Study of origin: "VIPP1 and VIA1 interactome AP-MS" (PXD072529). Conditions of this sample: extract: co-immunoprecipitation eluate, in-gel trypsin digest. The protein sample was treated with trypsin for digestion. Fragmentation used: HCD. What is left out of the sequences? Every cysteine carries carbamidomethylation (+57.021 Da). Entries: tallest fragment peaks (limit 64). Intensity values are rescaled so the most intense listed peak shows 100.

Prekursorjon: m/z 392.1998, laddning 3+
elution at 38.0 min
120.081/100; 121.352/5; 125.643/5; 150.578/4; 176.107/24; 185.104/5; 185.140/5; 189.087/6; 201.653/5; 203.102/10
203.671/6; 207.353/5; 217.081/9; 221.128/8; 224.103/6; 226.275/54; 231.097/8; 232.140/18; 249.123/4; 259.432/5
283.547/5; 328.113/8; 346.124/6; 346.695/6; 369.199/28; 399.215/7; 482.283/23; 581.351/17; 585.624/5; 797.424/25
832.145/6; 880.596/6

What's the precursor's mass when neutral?
In daltons, 1173.578, from (m/z − 1.00728) × 3.

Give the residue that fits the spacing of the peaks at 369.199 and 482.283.
The distance between the peaks is 113.084, which fits the residue mass of leucine or isoleucine (L/I), 113.084.

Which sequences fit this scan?
FTESEVIHGR
Chance of being right: 99%
Could also be: none

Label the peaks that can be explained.
120.081 = immonium F, 185.104 = y3++, 189.087 = int ES-CO, 203.102 = int TE-CO, 217.081 = int ES, 221.128 = a2, 231.097 = int TE, 232.140 = y2, 249.123 = b2, 328.113 = int ESE-H2O, 346.124 = int ESE, 346.695 = y6-H2O++, 369.199 = y3, 399.215 = y7++, 482.283 = y4, 581.351 = y5, 797.424 = y7